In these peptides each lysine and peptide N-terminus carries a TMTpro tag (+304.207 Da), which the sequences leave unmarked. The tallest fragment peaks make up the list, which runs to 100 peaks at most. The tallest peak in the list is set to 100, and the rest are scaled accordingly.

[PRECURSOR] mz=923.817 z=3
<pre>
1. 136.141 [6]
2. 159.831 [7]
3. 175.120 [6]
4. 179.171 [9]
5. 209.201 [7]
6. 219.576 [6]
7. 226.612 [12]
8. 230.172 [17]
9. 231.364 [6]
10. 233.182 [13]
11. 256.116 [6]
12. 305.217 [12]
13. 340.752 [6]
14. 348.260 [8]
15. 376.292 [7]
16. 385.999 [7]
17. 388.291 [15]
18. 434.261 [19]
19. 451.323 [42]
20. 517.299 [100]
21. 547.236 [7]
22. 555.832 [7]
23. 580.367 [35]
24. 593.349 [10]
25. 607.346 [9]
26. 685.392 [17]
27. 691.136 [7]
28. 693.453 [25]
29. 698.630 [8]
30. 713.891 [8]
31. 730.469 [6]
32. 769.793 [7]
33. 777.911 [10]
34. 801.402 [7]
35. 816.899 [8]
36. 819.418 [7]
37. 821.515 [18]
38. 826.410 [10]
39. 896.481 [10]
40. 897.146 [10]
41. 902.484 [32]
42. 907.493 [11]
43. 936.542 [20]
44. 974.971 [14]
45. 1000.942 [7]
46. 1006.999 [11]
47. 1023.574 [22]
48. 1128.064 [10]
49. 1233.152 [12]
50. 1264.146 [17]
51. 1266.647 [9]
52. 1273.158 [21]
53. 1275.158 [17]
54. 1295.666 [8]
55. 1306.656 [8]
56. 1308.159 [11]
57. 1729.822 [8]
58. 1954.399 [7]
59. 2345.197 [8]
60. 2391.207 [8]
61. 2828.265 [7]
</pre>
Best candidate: ESEMKM(ox)EEQSDQLEK, 95%
Mods: oxidation on M6 | Chemical formula: C97[13C]21H196N22[15N]6O42S2 | Theoretical neutral mass: 2768.4030 Da | Explained intensity: 32% | Source protein: Huntingtin-interacting protein 1-related protein (Hip1r, Q9JKY5) | Residues: 502-516 | Protein's organism: Mus musculus
Fragment matches:
451.323: y1
580.367: y2
693.453: y3
821.515: y4
936.542: y5
1023.574: y6
434.261: b1
607.346: b5^2
974.971: b11^2
801.402: b8-17^2
902.484: parent-64^3
305.217: intact tag

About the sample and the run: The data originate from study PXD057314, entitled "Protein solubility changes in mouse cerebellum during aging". The sample was prepared from Mus musculus. The study examines how protein solubility in mouse cerebellum changes with age, profiling soluble and insoluble (insolubilome) tissue fractions. Samples were pooled in one 18-plex TMT set, and each run is one basic pH reverse phase fraction of that pooled mix. The sample: run type: fraction series; material: cerebellum; fraction: 42. Proteins were proteolysed with trypsin. Instrument and fragmentation method: Orbitrap Exploris 480, HCD.